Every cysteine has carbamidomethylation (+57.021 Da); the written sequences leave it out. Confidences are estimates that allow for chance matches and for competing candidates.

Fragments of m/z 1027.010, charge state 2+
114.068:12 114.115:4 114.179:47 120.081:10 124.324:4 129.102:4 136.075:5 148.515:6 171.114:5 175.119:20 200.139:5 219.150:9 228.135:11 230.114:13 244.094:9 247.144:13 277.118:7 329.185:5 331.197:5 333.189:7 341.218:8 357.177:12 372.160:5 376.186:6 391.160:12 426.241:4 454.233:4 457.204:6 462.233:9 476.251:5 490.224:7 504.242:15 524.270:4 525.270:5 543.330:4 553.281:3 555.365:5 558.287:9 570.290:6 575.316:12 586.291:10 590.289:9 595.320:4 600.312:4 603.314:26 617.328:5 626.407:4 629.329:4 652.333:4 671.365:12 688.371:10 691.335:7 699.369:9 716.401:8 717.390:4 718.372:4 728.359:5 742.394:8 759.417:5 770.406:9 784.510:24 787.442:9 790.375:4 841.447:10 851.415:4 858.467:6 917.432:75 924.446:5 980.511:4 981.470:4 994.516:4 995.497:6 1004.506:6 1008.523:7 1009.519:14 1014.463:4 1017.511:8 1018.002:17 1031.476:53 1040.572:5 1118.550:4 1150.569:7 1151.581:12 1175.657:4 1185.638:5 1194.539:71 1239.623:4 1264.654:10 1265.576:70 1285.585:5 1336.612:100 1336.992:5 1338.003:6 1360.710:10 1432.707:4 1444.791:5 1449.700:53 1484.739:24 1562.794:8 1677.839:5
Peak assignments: nothing assigned
Sequence: no peptide assigned
Neutral mass: 2052.005 Da
Part of the spectrum fits: VFENLLAAYNPETQESAR (2+), giving y1 at 175.119, b2 at 247.144, y3 at 333.189, b3 at 376.186, y4 at 462.233, y5 at 590.289, b5 at 603.314, y6 at 691.335, b6 at 716.401, b8 at 858.467, y8 at 917.432, y9 at 1031.476, y10 at 1194.539, y11 at 1265.576, y12 at 1336.612, y13 at 1449.700

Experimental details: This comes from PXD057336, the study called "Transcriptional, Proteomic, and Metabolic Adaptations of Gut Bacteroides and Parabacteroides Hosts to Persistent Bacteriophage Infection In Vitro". Digestion protease: trypsin. Spectra were acquired by HCD fragmentation; the instrument was Orbitrap Exploris 480.